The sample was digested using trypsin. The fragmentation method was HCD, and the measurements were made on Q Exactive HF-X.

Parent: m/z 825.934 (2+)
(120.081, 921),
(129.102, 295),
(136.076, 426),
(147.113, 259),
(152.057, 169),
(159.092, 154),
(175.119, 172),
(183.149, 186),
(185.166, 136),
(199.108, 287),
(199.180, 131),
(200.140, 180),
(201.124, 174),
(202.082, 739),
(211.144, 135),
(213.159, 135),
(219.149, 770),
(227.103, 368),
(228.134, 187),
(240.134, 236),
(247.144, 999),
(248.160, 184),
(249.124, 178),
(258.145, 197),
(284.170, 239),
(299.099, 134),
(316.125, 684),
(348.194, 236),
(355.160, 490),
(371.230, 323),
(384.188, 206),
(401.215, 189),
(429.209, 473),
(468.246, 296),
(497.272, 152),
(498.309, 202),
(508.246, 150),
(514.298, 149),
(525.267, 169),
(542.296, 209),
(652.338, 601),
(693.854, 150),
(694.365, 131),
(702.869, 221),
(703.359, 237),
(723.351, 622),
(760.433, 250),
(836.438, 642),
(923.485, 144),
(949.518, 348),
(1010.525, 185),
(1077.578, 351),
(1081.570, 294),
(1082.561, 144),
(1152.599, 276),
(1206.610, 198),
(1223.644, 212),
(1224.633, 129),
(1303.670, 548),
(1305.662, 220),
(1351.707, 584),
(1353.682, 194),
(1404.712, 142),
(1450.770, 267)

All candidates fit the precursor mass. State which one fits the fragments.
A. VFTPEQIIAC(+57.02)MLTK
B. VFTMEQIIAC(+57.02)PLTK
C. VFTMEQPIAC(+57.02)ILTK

Answer: A
Matched b and y ions per candidate: 13 for A, 8 for B and 8 for C.

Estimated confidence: 99%
Annotated peaks: immonium F 120.081, y1-H2O 129.102, y1 147.113, a2 219.149, b2 247.144, y2 248.160, b3 348.194, internal PEQ 355.160, internal PEQI 468.246, y11^2+ 652.338, y12-H2O^2+ 693.854, y12^2+ 702.869, y6 723.351, y7 836.438, y8 949.518, y9 1077.578, y10 1206.610, y11 1303.670, y12 1404.712